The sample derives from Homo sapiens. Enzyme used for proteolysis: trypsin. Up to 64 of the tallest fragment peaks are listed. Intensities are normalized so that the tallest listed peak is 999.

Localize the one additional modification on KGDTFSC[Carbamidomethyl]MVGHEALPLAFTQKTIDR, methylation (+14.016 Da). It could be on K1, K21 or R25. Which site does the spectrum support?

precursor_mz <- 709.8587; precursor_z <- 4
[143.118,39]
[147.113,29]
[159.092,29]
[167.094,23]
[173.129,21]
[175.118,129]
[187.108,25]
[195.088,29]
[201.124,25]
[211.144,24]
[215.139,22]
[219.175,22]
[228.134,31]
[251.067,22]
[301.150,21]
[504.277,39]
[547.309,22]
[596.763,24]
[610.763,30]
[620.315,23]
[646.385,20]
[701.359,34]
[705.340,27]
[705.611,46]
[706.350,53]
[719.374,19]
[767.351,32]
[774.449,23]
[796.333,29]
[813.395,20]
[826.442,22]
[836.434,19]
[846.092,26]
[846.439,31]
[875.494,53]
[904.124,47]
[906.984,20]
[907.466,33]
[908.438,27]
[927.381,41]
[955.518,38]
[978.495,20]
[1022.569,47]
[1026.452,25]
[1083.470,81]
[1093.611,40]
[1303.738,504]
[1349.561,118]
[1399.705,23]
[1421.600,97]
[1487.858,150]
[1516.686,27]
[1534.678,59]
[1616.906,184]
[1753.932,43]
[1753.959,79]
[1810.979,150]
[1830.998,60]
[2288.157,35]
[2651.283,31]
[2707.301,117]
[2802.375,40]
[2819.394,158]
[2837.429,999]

The ion evidence from y1 at 175.118 and y4 at 504.277 matches a modified K21 and not a modification on R25. K21 accounts for y11 at 1303.738, y14 at 1616.906 and y16 at 1810.979, which K1 cannot do. The modification is on K21: KGDTFSC[Carbamidomethyl]MVGHEALPLAFTQK[Methyl]TIDR.

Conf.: 90%
Interpreted peaks:
175.118 y1
504.277 y4
646.385 y5
774.449 y6
875.494 y7
1022.569 y8
1093.611 y9
547.309 y9(2+)
1303.738 y11
1487.858 y13
1616.906 y14
1753.959 y15
1810.979 y16
955.518 y17(2+)
2288.157 y20
846.092 y22(3+)
2651.283 y23
301.150 b3
796.333 b7
927.381 b8
1026.452 b9
1083.470 b10
610.763 b11(2+)
1349.561 b12
767.351 b14(2+)
1516.686 b14-17
705.611 p-17(4+)
167.094 GH-28 internal
195.088 GH internal
211.144 LP internal
215.139 TI internal